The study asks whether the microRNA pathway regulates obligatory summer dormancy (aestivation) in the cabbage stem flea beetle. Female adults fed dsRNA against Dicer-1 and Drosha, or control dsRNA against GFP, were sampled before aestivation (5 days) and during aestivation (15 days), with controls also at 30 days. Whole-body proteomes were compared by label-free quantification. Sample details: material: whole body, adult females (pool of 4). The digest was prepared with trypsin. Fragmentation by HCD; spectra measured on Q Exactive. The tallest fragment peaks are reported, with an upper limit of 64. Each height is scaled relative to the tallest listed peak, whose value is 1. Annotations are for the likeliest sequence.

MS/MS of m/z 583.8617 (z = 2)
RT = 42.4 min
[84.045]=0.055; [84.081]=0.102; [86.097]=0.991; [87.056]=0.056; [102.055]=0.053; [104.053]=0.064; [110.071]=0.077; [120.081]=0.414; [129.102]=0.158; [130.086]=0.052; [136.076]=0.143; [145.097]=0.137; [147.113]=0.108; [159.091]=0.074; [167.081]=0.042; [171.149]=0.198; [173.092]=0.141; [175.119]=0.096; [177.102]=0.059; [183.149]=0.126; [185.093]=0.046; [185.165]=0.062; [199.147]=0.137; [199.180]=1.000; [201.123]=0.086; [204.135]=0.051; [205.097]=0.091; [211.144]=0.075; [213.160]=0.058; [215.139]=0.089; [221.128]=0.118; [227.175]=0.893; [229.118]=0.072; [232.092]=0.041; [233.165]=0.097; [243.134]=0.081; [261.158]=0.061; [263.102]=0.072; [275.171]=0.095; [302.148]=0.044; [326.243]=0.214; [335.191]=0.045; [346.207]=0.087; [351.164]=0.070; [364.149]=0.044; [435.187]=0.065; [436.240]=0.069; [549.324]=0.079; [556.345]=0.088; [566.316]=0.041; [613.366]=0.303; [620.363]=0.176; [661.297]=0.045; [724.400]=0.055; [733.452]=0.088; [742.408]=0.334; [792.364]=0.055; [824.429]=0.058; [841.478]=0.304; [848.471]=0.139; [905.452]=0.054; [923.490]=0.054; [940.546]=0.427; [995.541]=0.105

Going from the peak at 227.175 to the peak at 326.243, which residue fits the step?
The two peaks differ by 99.068; this matches valine (V), residue mass 99.068.

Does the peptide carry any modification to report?
The answer is no.

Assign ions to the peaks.
199.18 is a(2); 86.10 is Imm-L/I; 227.18 is b(2); 940.55 is y(10); 742.41 is y(8); 841.48 is y(9); 613.37 is y(7); 326.24 is b(3); 129.10 is y(1)-18; 183.15 is int(PL-28); 147.11 is y(1); 84.08 is Imm-K-17; 275.17 is y(3); 556.35 is y(6); 346.21 is y(4); 201.12 is int(VE-28); 211.14 is int(PL); 229.12 is int(VE); 185.17 is int(IV-28); 213.16 is int(IV); 724.40 is y(8)-18; 84.05 is Imm-E-18; 102.06 is Imm-E; 130.09 is y(1)-17; 204.14 is y(2)

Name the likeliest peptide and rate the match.
IIVVEGPLAAGK
Probability: 99%

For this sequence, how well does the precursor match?
Theoretical m/z 583.8608; mass error +1.5 ppm.

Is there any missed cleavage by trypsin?
Missed cleavages: none.